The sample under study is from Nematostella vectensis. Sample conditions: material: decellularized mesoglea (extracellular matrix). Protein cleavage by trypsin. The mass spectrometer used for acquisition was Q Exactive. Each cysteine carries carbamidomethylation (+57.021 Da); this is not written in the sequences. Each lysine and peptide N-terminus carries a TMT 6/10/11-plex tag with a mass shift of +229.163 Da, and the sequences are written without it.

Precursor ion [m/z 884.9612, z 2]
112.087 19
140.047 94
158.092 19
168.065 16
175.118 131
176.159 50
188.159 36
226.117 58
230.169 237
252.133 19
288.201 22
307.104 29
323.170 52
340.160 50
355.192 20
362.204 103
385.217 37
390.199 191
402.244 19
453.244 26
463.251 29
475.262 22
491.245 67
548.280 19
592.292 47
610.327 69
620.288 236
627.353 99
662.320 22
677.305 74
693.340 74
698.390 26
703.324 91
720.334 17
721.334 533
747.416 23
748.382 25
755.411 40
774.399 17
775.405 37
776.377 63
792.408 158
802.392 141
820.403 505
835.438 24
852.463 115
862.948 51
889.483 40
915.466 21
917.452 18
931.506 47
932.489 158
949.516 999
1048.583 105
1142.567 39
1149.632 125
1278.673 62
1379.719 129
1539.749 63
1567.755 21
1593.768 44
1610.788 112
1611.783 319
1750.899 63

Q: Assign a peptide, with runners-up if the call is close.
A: CTETVPPGAPQNLR - very high

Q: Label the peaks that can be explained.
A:
175.118 → y1
288.201 → y2
402.244 → y3
627.353 → y5
698.390 → y6
755.411 → y7
852.463 → y8
949.516 → y9
475.262 → y9²⁺
1048.583 → y10
1149.632 → y11
1278.673 → y12
1379.719 → y13
390.199 → b1
491.245 → b2
620.288 → b3
721.334 → b4
820.403 → b5
917.452 → b6
1142.567 → b9
158.092 → y1-NH3
385.217 → y3-NH3
610.327 → y5-NH3
835.438 → y8-NH3
932.489 → y9-NH3
703.324 → b4-H2O
802.392 → b5-H2O
362.204 → a1
463.251 → a2
592.292 → a3
693.340 → a4
792.408 → a5
226.117 → int PQ
252.133 → int PPG
323.170 → int PPGA
340.160 → int PQN
453.244 → int PQNL
548.280 → int PPGAPQ
112.087 → imm R-NH3
230.169 → intact tag

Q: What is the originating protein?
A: Neogenin/DCC (A0A0A7LUI7), residues 751 to 764.

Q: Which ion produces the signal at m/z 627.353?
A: What appears at m/z 627.353 is y5, namely the last 5 residues (PQNLR), charge 1+.